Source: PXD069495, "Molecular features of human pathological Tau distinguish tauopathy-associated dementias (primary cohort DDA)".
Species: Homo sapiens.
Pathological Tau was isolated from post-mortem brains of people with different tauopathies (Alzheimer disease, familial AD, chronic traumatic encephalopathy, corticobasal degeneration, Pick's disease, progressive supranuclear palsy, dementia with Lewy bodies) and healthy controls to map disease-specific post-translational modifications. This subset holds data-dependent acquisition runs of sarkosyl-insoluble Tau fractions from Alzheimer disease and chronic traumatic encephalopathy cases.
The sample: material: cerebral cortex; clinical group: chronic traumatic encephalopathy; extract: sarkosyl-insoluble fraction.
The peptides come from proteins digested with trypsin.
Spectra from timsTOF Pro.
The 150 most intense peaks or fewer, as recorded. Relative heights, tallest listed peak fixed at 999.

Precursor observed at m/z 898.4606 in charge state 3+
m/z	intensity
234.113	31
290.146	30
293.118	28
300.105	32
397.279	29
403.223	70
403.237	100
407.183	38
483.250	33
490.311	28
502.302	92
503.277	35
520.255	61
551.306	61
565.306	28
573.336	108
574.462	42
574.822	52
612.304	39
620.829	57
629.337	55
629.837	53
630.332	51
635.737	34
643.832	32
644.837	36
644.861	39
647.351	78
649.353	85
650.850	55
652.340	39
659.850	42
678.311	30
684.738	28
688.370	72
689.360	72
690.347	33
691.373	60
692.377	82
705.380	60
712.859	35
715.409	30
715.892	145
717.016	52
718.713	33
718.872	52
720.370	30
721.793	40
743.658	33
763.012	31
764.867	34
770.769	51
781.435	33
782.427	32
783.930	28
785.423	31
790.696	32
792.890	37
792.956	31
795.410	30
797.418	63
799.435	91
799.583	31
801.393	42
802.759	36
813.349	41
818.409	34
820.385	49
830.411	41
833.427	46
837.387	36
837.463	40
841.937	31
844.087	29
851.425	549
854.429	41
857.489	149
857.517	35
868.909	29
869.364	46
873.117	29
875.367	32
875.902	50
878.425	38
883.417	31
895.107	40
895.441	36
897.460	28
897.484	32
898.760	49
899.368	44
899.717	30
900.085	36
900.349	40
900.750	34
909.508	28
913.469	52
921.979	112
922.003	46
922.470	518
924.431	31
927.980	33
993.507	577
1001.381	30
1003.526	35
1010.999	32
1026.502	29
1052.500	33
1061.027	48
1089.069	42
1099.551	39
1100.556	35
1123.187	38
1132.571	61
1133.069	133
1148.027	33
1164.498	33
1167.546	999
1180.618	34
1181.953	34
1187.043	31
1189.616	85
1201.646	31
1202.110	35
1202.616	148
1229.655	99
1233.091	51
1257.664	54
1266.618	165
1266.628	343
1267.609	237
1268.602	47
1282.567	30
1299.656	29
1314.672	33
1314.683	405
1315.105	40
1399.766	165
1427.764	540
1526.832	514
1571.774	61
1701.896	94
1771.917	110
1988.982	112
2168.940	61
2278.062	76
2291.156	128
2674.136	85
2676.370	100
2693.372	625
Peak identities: 290.146 = y2, 403.223 = y3, 502.302 = y4, 565.306 = b11(2+), 573.336 = y5, 620.829 = b12-17(2+), 629.337 = b12(2+), 629.837 = b12(2+) M+1, 647.351 = b5, 688.370 = y6, 690.347 = y12(2+), 705.380 = b14-18(2+), 718.872 = y13(2+), 818.409 = y15(2+), 833.427 = y7-18, 841.937 = b16-18(2+), 851.425 = y7, 857.489 = b7, 913.469 = b18-17(2+), 921.979 = b18(2+), 922.470 = y8, 993.507 = y9, 1003.526 = b19(2+), 1052.500 = b20-17(2+), 1061.027 = b20(2+), 1167.546 = y10, 1201.646 = y23(2+), 1202.616 = b23(2+), 1257.664 = b12, 1266.618 = y11, 1314.683 = b13, 1399.766 = a14, 1427.764 = b14, 1526.832 = b15, 1771.917 = b17, 1988.982 = b19-17, 2291.156 = b22, 2693.372 = prec
Candidates:
  YQNLKPIGSGAQGIVC[+71.0371]AAYDAVLDR (99%)
Modifications: propionamide on C16; Calculated monoisotopic mass: 2692.3643 Da; Precursor error: -1.6 ppm; Bond coverage: 17 of 24; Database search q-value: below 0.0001; Protein match: Mitogen-activated protein kinase 10 (MAPK10, P53779); Order taken from the database: Y1-Q2, N3-K5, P6-I7, G8-G10, D24-R25